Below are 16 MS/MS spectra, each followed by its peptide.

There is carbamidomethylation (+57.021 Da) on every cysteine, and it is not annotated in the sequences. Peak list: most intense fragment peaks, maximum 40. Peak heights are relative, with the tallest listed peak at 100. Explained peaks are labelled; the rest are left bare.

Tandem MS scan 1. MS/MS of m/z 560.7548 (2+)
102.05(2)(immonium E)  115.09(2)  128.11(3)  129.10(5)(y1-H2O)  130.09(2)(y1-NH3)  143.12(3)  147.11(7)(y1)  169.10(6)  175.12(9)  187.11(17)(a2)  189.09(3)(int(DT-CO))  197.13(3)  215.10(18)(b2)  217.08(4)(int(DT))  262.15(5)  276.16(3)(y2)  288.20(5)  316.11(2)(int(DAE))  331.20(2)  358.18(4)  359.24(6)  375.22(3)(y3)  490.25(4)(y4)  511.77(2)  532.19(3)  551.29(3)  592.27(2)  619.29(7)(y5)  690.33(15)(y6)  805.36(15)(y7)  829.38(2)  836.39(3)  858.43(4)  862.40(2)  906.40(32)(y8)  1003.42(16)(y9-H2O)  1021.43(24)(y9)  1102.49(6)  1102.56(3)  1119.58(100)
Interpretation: VDTDAEDVEK
Assignment confidence: near certain, 99%
Mods: none | Molecular formula: C45H73N11O22 | Cleavages seen: 9 of 9 | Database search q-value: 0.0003

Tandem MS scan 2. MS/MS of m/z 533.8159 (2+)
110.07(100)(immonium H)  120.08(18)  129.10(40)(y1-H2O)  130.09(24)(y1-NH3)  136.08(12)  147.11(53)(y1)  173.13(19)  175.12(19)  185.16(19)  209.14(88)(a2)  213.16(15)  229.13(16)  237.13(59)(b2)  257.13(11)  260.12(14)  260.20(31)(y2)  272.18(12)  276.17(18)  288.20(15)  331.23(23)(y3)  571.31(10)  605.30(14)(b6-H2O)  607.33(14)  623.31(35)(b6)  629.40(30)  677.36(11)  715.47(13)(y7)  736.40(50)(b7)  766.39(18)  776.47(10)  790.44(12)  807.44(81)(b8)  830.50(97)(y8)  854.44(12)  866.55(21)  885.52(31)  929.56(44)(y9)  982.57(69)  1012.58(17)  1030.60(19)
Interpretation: HVDASILALK
Assignment confidence: near certain, 99%
Mods: none | Molecular formula: C48H83N13O14 | Cleavages seen: 7 of 9 | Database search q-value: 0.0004

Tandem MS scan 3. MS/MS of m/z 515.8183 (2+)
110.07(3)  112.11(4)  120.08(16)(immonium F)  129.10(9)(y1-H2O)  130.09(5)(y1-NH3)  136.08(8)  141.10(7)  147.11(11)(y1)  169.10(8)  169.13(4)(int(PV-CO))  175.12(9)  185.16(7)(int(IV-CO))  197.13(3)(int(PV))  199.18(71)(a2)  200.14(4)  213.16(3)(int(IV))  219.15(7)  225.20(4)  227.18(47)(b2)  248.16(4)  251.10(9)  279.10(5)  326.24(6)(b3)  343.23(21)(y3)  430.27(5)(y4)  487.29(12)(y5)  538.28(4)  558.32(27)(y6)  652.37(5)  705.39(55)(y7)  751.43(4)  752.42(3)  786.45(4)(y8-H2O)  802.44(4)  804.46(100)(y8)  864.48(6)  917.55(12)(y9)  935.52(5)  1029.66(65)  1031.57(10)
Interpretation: IIVFAGSPVK
Assignment confidence: near certain, 99%
Mods: none | Molecular formula: C50H83N11O12 | Cleavages seen: 8 of 9 | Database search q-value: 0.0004

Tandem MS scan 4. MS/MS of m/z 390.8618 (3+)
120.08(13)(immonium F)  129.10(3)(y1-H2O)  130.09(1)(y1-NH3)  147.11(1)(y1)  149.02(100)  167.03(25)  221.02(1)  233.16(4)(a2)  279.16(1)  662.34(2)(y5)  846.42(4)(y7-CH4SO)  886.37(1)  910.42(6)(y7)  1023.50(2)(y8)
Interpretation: FITM(ox)KEEEK
Assignment confidence: near certain, 99%
Mods: oxidation on M4 | Molecular formula: C51H83N11O18S | Cleavages seen: 4 of 8 | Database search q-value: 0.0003

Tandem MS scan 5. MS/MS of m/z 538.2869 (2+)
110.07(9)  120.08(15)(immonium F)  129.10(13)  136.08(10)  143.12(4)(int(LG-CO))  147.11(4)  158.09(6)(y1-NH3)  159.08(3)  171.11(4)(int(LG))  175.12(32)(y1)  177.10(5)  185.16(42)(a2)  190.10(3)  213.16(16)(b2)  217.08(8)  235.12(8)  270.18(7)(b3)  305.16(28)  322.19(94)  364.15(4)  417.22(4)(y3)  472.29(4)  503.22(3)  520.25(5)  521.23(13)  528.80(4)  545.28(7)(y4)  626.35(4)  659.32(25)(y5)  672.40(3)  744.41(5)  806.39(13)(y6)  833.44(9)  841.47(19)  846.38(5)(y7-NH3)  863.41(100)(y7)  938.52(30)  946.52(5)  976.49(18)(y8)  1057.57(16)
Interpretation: VLGFNQNQR
Assignment confidence: near certain, 99%
Mods: none | Molecular formula: C46H74N16O14 | Cleavages seen: 7 of 8 | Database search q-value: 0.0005

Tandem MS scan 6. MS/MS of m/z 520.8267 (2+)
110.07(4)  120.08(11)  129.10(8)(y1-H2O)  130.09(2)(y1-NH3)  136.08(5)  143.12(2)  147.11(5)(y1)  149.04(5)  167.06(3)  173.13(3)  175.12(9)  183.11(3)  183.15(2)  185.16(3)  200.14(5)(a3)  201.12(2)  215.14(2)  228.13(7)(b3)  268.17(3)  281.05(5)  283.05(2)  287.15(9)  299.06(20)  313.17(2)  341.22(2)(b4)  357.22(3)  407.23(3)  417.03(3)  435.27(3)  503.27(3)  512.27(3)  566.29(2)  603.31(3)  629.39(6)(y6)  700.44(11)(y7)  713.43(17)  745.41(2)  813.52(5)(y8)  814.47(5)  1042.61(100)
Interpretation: AGVIAAQGLLK
Assignment confidence: very likely, 90%
Mods: none | Molecular formula: C47H85N13O13 | Cleavages seen: 4 of 10 | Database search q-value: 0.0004

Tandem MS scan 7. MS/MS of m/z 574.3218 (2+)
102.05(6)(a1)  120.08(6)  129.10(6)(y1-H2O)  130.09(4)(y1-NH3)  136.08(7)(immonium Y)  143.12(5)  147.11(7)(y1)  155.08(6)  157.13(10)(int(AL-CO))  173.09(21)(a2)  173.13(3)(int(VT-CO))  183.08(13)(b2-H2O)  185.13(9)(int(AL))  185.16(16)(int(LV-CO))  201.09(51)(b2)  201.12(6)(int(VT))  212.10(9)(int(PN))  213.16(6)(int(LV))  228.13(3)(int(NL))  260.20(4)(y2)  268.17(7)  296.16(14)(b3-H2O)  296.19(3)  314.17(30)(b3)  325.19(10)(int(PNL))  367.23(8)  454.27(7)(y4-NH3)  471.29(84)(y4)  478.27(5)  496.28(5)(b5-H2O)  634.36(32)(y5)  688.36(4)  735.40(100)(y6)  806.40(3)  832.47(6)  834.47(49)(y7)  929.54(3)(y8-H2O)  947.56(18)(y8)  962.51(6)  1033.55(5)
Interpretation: EALVTYPNLK
Assignment confidence: near certain, 99%
Mods: none | Molecular formula: C53H86N12O16 | Cleavages seen: 7 of 9 | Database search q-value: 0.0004

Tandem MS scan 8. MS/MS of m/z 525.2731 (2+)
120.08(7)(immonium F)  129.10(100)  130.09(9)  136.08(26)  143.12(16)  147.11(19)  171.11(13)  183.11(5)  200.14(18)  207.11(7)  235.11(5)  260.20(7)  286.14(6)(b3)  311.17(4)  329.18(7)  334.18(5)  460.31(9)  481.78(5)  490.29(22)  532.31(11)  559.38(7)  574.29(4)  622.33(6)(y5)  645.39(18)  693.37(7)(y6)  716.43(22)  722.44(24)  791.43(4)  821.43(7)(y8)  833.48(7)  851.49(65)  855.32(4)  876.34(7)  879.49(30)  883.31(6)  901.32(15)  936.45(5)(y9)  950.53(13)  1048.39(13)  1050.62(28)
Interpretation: LDGAAFVSNR
Assignment confidence: very likely, 90%
Mods: none | Molecular formula: C45H72N14O15 | Cleavages seen: 5 of 9 | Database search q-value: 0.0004

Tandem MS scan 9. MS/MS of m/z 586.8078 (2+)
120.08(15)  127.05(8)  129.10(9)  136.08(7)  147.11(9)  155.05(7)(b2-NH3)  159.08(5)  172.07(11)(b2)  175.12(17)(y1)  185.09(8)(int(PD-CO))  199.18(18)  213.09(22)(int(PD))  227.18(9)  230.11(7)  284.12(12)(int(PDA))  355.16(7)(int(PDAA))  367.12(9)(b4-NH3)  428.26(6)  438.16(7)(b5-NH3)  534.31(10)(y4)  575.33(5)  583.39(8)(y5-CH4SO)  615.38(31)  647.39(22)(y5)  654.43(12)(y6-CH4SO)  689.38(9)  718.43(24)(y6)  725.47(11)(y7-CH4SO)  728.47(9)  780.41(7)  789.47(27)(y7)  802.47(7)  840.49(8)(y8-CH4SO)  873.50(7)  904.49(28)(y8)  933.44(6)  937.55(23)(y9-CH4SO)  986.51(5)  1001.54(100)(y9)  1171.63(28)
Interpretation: GNPDAALM(ox)VLR
Assignment confidence: near certain, 99%
Mods: oxidation on M8 | Molecular formula: C49H85N15O16S | Cleavages seen: 7 of 10 | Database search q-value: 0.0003

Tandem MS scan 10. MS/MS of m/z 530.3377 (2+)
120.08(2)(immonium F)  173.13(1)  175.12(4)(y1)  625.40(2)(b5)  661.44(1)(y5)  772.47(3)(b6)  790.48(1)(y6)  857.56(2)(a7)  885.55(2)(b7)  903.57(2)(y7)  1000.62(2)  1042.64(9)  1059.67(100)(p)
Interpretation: RLELLFLR
Assignment confidence: very likely, 90%
Mods: none | Molecular formula: C50H86N14O11 | Cleavages seen: 6 of 7 | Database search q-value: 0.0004

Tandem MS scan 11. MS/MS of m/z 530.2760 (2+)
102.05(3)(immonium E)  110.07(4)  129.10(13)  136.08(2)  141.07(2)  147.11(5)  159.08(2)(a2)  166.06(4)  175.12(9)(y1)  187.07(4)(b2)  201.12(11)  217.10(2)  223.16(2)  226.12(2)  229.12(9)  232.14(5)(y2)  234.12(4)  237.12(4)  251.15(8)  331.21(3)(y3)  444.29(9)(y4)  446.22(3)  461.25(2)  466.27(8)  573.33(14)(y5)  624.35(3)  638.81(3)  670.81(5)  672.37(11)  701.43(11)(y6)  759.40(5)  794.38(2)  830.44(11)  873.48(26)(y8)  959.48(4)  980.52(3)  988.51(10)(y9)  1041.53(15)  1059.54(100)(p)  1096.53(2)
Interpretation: ADGDKELVGR
Assignment confidence: near certain, 99%
Mods: none | Molecular formula: C43H74N14O17 | Cleavages seen: 8 of 9 | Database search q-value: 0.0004

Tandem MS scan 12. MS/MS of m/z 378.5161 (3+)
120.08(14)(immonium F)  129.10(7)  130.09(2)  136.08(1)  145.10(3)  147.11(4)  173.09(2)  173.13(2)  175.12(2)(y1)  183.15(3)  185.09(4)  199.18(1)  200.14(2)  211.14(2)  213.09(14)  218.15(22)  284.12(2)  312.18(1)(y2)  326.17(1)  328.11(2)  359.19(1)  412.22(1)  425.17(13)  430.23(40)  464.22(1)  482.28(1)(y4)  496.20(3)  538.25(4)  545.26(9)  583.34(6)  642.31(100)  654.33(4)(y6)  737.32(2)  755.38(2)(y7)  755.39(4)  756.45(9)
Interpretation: FGSSTGDAVHR
Assignment confidence: very likely, 90%
Mods: none | Molecular formula: C47H72N16O17 | Cleavages seen: 5 of 10 | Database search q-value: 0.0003

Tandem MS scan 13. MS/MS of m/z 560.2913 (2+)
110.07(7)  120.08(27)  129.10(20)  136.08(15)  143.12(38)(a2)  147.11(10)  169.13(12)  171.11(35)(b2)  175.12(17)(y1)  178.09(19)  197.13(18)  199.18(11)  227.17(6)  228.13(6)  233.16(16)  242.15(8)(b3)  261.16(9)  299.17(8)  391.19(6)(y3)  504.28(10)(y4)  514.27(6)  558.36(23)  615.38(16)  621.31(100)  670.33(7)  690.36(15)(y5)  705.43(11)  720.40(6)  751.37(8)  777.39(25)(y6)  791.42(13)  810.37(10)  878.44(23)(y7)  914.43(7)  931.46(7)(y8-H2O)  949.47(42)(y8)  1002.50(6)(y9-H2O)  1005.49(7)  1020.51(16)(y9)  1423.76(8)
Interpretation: VAATSWLESR
Assignment confidence: near certain, 99%
Mods: none | Molecular formula: C49H78N14O16 | Cleavages seen: 8 of 9 | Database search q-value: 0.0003

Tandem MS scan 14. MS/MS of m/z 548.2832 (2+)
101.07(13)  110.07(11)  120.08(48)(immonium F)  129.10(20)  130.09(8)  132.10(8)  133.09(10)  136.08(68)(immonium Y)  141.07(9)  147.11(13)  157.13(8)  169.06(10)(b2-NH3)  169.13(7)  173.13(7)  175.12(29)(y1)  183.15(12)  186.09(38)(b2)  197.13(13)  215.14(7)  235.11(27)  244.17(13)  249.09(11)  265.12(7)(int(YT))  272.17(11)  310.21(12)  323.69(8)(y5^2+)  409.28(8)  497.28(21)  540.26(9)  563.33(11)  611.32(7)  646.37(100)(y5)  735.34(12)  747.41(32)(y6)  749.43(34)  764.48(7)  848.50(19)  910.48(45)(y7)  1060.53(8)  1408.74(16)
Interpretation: ANYTPNFLR
Assignment confidence: near certain, 99%
Mods: none | Molecular formula: C50H74N14O14 | Cleavages seen: 4 of 8 | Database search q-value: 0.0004

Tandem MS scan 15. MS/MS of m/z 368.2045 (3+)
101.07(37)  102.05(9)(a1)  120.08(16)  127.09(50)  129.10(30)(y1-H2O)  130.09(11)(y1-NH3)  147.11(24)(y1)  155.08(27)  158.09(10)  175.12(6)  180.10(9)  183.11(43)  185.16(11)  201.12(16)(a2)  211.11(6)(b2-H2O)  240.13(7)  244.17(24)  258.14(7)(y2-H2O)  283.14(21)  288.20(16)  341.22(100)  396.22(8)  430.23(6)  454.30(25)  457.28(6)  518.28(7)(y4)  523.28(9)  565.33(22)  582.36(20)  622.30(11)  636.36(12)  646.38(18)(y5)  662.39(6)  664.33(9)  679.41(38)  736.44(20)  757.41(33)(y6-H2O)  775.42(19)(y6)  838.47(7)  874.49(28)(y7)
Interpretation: EVVEKEIEK
Assignment confidence: near certain, 99%
Mods: none | Molecular formula: C48H83N11O18 | Cleavages seen: 5 of 8 | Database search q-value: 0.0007

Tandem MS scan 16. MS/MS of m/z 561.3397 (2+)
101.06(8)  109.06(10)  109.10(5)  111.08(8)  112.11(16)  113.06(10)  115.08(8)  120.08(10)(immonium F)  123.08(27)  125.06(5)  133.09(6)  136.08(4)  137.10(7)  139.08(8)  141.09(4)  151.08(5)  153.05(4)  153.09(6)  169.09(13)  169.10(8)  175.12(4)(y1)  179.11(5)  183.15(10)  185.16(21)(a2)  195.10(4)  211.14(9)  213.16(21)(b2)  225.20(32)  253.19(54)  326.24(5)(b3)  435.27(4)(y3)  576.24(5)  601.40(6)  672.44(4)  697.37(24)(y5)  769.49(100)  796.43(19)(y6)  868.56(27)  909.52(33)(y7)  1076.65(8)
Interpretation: VLLVFDLFR
Assignment confidence: near certain, 99%
Mods: none | Molecular formula: C56H88N12O12 | Cleavages seen: 5 of 8 | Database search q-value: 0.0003

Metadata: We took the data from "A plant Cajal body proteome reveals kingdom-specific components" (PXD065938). Sample origin: Nicotiana benthamiana. The sample was digested using trypsin. Fragment peaks have been charge-reduced to 1+ wherever their charge could be determined.